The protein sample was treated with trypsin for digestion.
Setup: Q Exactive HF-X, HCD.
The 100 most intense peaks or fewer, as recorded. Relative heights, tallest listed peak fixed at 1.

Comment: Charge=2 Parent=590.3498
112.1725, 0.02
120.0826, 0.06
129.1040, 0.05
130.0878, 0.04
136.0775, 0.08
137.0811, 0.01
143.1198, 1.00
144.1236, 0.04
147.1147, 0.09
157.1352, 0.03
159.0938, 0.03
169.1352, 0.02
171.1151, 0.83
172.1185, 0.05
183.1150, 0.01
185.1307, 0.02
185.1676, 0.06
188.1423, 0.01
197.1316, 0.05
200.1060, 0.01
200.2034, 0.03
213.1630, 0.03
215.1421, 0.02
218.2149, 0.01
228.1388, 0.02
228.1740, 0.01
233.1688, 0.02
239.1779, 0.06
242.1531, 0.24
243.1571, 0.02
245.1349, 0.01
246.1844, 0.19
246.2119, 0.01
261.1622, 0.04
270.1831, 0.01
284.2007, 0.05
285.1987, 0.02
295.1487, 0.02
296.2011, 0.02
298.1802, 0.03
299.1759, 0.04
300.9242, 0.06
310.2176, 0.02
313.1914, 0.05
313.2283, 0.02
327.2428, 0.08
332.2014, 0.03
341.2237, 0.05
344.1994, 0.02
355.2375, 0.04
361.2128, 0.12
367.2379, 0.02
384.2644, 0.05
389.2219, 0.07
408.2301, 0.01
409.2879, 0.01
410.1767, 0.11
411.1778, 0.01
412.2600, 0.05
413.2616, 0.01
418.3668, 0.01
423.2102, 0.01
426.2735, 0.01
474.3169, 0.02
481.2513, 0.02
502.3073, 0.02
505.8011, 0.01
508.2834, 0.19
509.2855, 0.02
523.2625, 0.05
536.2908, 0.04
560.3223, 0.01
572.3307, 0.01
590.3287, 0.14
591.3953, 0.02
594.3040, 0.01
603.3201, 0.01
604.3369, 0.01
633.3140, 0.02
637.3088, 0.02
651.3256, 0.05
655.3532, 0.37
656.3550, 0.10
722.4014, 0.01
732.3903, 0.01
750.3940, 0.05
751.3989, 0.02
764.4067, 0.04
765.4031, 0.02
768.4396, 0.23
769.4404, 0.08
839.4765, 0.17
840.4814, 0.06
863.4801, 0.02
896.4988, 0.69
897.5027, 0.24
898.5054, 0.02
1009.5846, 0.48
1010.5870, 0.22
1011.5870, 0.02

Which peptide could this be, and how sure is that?
1) AVLGAIFFDVK (prob. 99%)

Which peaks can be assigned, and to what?
147.1147: y1+ +K | 246.1844: y2+ +V | 361.2128: y3+ +D | 508.2834: y4+ +F | 655.3532: y5+ +F | 768.4396: y6+ +I | 839.4765: y7+ +A | 896.4988: y8+ +G | 1009.5846: y9+ +L | 171.1151: b2+ +AV | 284.2007: b3+ +L | 341.2237: b4+ +G | 412.2600: b5+ +A | 129.1040: y1-H2O+ | 130.0878: y1-NH3+ | 228.1740: y2-H2O+ | 143.1198: a2+ | 313.2283: a4+ | 384.2644: a5+ | 157.1352: internal AI-CO | 185.1307: internal AI | 185.1676: internal VL-CO | 213.1630: internal VL | 233.1688: internal IF-CO | 242.1531: internal LGA | 261.1622: internal IF | 270.1831: internal VLG | 295.1487: internal FF | 332.2014: internal AIF | 355.2375: internal LGAI | 389.2219: internal GAIF | 408.2301: internal IFF | 410.1767: internal FFD | 523.2625: internal IFFD | 120.0826: immonium F | 144.1236: a2+ isotope | 172.1185: b2+ isotope | 243.1571: internal LGA isotope | 411.1778: internal FFD isotope | 413.2616: b5+ isotope | 509.2855: y4+ isotope | 656.3550: y5+ isotope | 769.4404: y6+ isotope | 840.4814: y7+ isotope | 897.5027: y8+ isotope | 898.5054: y8+ 2nd isotope | 1010.5870: y9+ isotope | 1011.5870: y9+ 2nd isotope

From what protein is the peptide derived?
Replicative DNA helicase (dnaB, A0AB35G0Z3, Leuconostoc gelidum), residues 21 to 31; number of other genes with the same peptide: 1.

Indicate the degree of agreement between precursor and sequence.
The expected m/z is 590.3422, making the error +12.8 ppm.

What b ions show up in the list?
b2, b3, b4 and b5.